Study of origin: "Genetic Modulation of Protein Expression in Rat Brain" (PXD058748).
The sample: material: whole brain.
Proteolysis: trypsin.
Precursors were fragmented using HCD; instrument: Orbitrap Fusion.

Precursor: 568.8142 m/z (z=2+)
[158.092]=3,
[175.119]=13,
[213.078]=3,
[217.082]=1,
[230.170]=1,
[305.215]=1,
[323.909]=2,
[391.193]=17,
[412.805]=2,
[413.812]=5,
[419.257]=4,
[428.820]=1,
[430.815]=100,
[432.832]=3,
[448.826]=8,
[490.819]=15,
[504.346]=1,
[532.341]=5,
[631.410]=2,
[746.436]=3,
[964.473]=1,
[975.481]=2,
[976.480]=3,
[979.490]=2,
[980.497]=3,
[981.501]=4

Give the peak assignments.
175.119 (y_1+), 391.193 (y_3+), 419.257 (b_1+), 532.341 (b_2+), 631.410 (b_3+), 746.436 (b_4+), 158.092 (y_1-NH3+), 504.346 (a_2+), 305.215 (intact tag)

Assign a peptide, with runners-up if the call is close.
[+304.2071]-NLVDSER, 98%

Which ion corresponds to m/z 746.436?
m/z 746.436, ion b_4+, the first 4 residues (NLVD), charge 1+.

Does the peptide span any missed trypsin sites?
No site was missed.

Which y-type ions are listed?
y1 and y3.

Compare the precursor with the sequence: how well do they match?
With a calculated m/z of 568.8152, the error comes to -1.7 ppm.